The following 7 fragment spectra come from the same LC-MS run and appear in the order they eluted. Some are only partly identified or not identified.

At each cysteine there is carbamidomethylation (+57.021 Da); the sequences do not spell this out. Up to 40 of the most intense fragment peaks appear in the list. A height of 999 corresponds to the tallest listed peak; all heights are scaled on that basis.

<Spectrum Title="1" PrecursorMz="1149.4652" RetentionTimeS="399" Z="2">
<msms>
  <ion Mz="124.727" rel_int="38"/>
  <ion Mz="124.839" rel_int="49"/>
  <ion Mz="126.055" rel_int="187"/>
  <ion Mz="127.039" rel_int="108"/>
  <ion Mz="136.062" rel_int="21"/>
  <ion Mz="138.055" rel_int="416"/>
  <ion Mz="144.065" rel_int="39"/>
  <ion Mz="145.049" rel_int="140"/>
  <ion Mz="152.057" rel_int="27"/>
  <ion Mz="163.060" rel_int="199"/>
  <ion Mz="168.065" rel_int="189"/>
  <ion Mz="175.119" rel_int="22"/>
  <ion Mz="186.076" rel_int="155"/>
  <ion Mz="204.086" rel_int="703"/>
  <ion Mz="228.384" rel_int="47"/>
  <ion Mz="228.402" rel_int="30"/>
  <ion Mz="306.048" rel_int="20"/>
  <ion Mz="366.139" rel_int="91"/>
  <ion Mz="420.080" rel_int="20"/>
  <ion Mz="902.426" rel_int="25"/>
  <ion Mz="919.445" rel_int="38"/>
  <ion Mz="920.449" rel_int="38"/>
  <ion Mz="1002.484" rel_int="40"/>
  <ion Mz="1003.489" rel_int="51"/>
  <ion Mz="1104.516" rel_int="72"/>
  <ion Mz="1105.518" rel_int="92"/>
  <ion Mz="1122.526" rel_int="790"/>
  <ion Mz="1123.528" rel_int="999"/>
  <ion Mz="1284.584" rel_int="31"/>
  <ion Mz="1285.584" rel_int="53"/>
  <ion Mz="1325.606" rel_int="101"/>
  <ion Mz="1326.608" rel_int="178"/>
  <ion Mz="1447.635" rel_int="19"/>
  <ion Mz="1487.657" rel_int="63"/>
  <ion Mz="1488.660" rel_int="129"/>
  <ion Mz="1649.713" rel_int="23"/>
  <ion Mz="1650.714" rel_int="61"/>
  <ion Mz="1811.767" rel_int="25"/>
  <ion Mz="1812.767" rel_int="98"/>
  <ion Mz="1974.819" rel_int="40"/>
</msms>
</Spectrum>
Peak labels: -
Possible peptides: not identified

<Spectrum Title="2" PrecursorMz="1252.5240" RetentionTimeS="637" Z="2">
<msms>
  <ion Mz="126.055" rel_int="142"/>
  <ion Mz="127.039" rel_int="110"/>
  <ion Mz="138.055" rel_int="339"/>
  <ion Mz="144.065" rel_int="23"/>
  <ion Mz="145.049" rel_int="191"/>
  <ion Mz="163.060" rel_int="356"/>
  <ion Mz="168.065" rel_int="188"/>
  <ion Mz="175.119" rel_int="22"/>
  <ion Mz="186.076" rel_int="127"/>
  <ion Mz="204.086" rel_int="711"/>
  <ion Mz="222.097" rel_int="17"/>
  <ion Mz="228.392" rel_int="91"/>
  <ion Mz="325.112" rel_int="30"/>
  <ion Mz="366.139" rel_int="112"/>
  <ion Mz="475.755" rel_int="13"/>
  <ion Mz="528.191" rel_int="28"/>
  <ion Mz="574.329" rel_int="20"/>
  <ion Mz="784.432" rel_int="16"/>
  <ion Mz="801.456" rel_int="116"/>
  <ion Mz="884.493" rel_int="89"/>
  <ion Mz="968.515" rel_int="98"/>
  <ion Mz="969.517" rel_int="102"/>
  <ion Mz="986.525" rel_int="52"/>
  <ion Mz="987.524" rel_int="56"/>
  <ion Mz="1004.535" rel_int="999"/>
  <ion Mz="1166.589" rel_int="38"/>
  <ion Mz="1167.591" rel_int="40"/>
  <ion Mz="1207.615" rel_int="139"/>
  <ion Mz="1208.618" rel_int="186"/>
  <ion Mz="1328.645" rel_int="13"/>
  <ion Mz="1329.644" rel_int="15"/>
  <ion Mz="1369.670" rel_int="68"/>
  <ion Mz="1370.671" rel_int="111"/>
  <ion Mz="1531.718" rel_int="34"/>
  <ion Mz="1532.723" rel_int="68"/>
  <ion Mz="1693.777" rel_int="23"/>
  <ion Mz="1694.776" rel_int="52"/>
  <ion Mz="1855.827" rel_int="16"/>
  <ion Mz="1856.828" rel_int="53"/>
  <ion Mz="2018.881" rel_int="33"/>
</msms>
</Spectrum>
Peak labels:
175.12: y(1) +R
574.33: y(5)
138.06: ox HexNAc fragment
144.07: ox HexNAc fragment
168.07: ox HexNAc-2H2O
186.08: ox HexNAc-H2O
204.09: ox HexNAc
366.14: ox HexHexNAc
528.19: ox Hex2HexNAc
801.46: Y0
1004.54: Y1
1207.62: Y2
1369.67: Y3
1531.72: Y4
1693.78: Y5
1208.62: Y2 iso1
1370.67: Y3 iso1
Possible peptides:
  N[Glycan:HexNAc2Hex8]LTQVAR [90%]
Modified residues: an N-glycan of composition HexNAc2Hex8 on N1
Chemical formula: C97H166N14O61
Matched intensity: 66%
Backbone bonds with an ion: 2 of 6
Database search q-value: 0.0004
Stretches of unproven order: N1-L2, T3-A6

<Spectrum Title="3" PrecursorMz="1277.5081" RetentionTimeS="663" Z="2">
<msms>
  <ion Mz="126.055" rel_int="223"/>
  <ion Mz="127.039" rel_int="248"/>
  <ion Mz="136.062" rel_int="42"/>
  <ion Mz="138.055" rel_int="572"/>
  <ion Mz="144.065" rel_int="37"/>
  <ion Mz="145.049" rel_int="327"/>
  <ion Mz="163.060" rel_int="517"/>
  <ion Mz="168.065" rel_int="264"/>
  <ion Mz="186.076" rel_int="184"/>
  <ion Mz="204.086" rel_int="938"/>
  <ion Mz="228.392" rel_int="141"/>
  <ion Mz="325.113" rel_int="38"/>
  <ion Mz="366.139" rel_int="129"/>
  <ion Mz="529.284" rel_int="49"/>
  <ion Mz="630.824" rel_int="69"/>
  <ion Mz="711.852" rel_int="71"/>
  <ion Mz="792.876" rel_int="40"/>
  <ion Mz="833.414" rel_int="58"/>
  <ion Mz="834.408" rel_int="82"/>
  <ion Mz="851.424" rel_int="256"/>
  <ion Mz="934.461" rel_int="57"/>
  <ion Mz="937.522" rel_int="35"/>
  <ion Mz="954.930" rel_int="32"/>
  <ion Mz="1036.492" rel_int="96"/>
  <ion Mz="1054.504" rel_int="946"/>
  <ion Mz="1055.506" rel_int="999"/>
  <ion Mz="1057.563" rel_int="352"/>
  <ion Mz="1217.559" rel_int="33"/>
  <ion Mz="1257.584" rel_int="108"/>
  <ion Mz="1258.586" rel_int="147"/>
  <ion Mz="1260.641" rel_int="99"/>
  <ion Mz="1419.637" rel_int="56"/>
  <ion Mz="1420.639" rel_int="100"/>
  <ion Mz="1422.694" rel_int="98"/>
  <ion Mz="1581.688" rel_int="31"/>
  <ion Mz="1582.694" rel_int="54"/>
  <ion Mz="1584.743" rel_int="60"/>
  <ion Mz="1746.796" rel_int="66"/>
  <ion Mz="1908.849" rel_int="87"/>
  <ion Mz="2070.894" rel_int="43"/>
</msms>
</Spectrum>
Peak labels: -
Possible peptides: unknown

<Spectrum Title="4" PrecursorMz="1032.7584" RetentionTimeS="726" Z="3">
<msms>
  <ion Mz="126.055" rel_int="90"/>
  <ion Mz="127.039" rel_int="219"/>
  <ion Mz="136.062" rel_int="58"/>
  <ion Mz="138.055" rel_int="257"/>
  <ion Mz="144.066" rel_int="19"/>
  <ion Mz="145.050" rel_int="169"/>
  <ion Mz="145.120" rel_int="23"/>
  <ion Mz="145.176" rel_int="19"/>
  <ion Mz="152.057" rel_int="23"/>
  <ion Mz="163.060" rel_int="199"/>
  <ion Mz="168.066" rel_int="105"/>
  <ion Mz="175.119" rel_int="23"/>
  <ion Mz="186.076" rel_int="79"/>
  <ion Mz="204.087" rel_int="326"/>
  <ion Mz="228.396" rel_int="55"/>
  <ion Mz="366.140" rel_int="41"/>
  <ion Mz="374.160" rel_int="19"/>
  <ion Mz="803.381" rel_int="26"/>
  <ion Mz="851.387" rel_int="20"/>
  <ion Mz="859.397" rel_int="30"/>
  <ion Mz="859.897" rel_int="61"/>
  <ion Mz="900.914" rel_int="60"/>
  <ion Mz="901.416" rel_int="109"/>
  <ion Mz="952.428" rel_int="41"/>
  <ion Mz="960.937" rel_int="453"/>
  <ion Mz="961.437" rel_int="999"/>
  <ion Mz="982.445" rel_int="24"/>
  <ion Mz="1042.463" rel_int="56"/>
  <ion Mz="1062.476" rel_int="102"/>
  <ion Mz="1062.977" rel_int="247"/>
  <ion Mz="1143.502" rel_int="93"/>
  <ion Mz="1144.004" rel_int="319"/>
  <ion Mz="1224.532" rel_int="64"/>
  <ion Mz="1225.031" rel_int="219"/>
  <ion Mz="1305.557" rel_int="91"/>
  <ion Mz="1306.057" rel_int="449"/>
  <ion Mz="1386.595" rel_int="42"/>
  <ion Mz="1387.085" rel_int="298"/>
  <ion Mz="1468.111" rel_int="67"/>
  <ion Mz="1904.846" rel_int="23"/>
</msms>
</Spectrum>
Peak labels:
175.12: y(1) +R
803.38: y(7)
961.44: y(9) +SA
374.16: b(3) +GCR
138.06: ox HexNAc fragment
144.07: ox HexNAc fragment
168.07: ox HexNAc-2H2O
186.08: ox HexNAc-H2O
204.09: ox HexNAc
366.14: ox HexHexNAc
859.40: Y0^2+
960.94: Y1^2+
1062.48: Y2^2+
1143.50: Y3^2+
1224.53: Y4^2+
1305.56: Y5^2+
859.90: Y0^2+ iso1
1062.98: Y2^2+ iso1
Possible peptides:
  GCRPTN[Glycan:HexNAc2Hex6]ASAGPLCSNR [90%]
Modified residues: an N-glycan of composition HexNAc2Hex6 on N6
Chemical formula: C118H198N28O64S2
Matched intensity: 54%
Backbone bonds with an ion: 4 of 15
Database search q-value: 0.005
Stretches of unproven order: G1-R3, P4-A7, S8-A9, G10-N15

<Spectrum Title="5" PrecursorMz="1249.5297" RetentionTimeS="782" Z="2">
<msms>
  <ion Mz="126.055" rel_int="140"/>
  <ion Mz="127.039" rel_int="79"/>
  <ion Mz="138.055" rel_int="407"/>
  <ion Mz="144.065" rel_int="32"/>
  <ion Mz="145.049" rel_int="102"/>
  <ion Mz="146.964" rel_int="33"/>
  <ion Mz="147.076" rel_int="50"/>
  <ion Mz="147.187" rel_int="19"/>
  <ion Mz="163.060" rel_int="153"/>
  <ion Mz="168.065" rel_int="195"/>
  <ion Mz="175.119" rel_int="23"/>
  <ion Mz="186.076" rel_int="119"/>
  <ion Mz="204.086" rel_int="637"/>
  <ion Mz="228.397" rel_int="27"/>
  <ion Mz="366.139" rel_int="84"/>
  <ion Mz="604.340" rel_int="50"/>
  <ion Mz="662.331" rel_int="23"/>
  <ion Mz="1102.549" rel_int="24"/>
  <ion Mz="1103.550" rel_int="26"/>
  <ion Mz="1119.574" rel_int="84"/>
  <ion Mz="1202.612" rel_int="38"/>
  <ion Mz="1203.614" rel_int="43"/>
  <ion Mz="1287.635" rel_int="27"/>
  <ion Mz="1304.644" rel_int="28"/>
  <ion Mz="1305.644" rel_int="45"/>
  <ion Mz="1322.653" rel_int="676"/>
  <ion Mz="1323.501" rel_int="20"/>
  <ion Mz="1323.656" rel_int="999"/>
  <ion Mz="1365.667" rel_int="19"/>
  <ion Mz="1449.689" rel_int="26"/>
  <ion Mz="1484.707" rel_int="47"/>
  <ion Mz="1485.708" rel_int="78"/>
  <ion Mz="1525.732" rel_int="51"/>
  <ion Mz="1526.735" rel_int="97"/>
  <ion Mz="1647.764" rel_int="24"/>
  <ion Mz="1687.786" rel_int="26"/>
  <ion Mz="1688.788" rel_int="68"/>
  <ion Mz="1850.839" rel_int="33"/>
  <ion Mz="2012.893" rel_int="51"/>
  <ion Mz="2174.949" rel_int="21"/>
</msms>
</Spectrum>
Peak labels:
175.12: y(1) +R
604.34: y(5)
147.08: a(2)
138.06: ox HexNAc fragment
144.07: ox HexNAc fragment
168.07: ox HexNAc-2H2O
186.08: ox HexNAc-H2O
204.09: ox HexNAc
366.14: ox HexHexNAc
1119.57: Y0
1322.65: Y1
1525.73: Y2
1687.79: Y3
1323.66: Y1 iso1
Possible peptides:
  SSQN[Glycan:HexNAc2Hex6]VTSQLR [90%]
Modified residues: an N-glycan of composition HexNAc2Hex6 on N4
Chemical formula: C96H164N18O58
Matched intensity: 73%
Backbone bonds with an ion: 2 of 9
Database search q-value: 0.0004
Stretches of unproven order: S1-V5, T6-L9

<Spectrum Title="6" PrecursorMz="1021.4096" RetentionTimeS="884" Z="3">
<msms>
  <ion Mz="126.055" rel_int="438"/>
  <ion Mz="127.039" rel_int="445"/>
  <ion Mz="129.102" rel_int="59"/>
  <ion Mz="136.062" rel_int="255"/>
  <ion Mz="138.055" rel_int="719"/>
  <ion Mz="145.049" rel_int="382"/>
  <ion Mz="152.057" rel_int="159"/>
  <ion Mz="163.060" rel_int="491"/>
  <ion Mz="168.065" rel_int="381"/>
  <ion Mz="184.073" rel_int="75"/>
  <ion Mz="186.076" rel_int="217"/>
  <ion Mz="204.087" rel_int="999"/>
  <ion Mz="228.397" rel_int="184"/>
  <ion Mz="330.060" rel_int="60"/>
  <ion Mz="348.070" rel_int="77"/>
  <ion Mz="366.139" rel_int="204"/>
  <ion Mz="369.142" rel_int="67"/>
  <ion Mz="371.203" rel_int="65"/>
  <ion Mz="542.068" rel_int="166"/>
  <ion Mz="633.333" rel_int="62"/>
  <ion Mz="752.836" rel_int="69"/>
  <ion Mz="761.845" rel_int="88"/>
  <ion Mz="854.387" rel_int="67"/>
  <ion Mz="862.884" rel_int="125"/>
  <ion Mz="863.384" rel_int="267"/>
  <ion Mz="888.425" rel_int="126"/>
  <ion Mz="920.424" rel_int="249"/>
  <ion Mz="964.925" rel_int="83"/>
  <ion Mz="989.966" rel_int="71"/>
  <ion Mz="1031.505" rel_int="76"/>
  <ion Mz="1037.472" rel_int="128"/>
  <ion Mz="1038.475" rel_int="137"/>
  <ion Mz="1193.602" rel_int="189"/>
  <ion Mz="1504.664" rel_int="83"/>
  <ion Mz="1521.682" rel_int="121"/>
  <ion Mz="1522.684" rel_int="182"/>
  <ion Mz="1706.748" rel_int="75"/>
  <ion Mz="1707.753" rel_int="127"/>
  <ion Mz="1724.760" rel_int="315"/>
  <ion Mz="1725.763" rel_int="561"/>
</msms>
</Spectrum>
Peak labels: -
Possible peptides: unidentified

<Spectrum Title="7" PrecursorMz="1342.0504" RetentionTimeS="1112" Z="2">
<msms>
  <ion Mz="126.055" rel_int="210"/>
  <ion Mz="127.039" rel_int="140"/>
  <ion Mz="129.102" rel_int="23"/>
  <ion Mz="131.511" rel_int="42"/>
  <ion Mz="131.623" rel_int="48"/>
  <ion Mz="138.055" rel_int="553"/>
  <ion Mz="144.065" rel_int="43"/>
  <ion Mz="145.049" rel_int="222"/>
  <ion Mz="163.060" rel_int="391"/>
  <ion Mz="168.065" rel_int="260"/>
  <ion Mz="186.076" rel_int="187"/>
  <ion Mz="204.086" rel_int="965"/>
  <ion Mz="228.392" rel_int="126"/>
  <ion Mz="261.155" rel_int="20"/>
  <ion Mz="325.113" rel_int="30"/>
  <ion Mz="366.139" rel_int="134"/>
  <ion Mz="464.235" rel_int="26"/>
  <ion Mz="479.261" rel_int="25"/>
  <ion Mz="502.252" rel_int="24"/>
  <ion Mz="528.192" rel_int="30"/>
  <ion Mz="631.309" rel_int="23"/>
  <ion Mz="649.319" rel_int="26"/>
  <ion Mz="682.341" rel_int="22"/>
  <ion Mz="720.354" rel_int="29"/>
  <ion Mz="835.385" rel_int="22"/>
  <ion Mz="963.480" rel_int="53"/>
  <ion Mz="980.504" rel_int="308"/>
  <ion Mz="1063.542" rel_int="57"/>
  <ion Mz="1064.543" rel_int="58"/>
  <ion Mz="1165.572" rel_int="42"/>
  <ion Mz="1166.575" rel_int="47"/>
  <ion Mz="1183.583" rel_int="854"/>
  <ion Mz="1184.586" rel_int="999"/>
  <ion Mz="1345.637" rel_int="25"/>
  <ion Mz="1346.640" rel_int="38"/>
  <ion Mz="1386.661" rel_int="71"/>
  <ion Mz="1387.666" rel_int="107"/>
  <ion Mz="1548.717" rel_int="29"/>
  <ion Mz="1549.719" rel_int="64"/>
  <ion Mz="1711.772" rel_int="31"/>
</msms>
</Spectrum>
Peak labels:
261.16: y(2) +NK
479.26: y(4) +FA
502.25: b(5)
649.32: b(6) +F
720.35: b(7) +A
129.10: y(1)-18
631.31: b(6)-18
138.06: ox HexNAc fragment
144.07: ox HexNAc fragment
168.07: ox HexNAc-2H2O
186.08: ox HexNAc-H2O
204.09: ox HexNAc
366.14: ox HexHexNAc
528.19: ox Hex2HexNAc
980.50: Y0
1183.58: Y1
1386.66: Y2
1548.72: Y3
1184.59: Y1 iso1
1387.67: Y2 iso1
Possible peptides:
  ATSLEFAN[Glycan:HexNAc2Hex8]K [90%]
Modified residues: an N-glycan of composition HexNAc2Hex8 on N8
Chemical formula: C107H175N13O65
Matched intensity: 74%
Backbone bonds with an ion: 3 of 8
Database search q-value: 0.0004
Stretches of unproven order: A1-E5, N8-K9

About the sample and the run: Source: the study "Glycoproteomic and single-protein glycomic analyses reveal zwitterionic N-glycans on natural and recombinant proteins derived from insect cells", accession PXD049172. Organisms in this study: Spodoptera frugiperda and Trichoplusia ni. Conditions of this sample: strain: Sf9; material: whole cell lysate; medium: IPL-41 medium without additives; time: 4 days; extract: tryptic glycopeptides, IP-HILIC enriched; fraction: IP-HILIC fraction 37. Digestion was done with trypsin. For these measurements the instrument was Orbitrap Exploris 480.